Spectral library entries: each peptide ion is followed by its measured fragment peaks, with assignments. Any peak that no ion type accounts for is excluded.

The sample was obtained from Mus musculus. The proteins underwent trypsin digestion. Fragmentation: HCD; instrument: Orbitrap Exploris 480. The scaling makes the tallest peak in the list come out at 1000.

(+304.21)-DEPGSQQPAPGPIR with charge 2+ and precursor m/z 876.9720
175.120/350 y1|305.216/108 intact tag|420.244/480 b1|442.280/85 y4|521.292/197 a2|522.307/268 y5-NH3|539.334/198 y5|549.287/259 b2|707.425/316 y7|790.394/90 b5|
868.462/110 parent-NH3²⁺|1046.513/169 b7|1204.651/1000 y12|1214.604/121 b9|1315.680/108 y13-H2O|1316.680/131 y13-NH3|1333.695/677 y13
Probability correct: 0.99

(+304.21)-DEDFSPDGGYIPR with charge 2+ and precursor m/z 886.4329
120.082/70 imm. F|136.077/145 imm. Y|158.093/51 y1-NH3|175.120/273 y1|255.147/164 y2-NH3|272.174/141 y2|305.216/101 intact tag|420.244/89 b1|603.280/45 PDGGYI internal|662.366/1000 y6|
664.316/165 b3|759.384/48 y7-H2O|777.394/82 y7|811.385/59 b4|874.448/96 y8|880.405/55 b5-H2O|898.417/140 b5|1108.550/223 y10|1110.498/81 b7|1352.621/126 y12
Probability correct: 0.99